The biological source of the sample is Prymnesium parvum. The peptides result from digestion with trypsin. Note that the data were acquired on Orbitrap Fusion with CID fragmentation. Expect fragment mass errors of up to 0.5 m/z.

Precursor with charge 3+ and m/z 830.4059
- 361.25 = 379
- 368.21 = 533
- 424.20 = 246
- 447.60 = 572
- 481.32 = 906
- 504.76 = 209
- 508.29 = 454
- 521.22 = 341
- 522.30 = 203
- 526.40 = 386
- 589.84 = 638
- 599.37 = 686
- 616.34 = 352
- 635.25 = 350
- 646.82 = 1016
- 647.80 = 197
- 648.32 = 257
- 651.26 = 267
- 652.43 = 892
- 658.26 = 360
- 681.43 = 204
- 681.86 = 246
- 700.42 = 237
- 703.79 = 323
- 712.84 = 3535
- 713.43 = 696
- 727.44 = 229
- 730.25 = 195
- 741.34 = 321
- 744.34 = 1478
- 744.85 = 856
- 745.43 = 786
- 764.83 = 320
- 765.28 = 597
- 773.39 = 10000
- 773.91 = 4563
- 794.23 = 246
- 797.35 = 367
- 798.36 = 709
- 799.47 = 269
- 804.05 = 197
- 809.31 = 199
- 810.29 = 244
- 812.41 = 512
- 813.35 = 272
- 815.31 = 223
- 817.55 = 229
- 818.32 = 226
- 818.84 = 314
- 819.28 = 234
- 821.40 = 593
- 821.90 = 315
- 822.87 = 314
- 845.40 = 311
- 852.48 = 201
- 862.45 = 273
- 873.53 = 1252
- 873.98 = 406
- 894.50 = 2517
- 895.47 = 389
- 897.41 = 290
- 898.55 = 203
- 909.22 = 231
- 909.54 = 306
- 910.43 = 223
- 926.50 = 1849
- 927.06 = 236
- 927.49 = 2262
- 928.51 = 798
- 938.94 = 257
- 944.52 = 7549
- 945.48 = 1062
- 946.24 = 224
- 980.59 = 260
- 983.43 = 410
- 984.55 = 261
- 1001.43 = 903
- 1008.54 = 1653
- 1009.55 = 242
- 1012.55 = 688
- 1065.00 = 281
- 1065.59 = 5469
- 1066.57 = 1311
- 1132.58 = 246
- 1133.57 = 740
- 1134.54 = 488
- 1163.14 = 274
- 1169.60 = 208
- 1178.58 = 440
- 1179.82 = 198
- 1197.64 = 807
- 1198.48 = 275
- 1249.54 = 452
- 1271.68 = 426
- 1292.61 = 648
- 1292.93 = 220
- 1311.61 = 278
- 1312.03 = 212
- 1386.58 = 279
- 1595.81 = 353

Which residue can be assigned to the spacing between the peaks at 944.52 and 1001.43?
Subtraction gives 56.91, which matches the residue mass of glycine (G) (57.02).

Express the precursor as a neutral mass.
Computed: 2488.196 Da. Method: (m/z − 1.00728) × 3.

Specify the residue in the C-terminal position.
Lysine, i.e. K.

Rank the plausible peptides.
LMNQEQTVGPVNIGNPC[Carbamidomethyl]EFTIK 0.99

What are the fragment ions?
361.25 is y3 | 508.29 is y4 | 616.34 is b5 | 646.82 is y11++ | 712.84 is b13++ | 744.34 is b6 | 744.85 is y13++ | 773.39 is y14++ | 797.35 is y6 | 845.40 is b7 | 873.53 is y16++ | 894.50 is y7 | 895.47 is y7 13C | 926.50 is b8-H2O | 944.52 is b8 | 945.48 is b8 13C | 1001.43 is b9 | 1008.54 is y8 | 1009.55 is y8 13C | 1065.00 is b19++ | 1065.59 is y9 | 1066.57 is y9 13C | 1178.58 is y10 | 1197.64 is b11 | 1198.48 is b11 13C | 1292.61 is y11 | 1311.61 is b12 | 1595.81 is b15

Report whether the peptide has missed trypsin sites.
No, none.

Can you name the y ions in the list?
y3, y4, y6, y7, y8, y9, y10, y11, y13, y14 and y16.

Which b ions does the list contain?
b5, b6, b7, b8, b9, b11, b12, b13, b15 and b19.

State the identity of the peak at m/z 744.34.
It is b6 at m/z 744.34: the first 6 residues (LMNQEQ), charge 1+.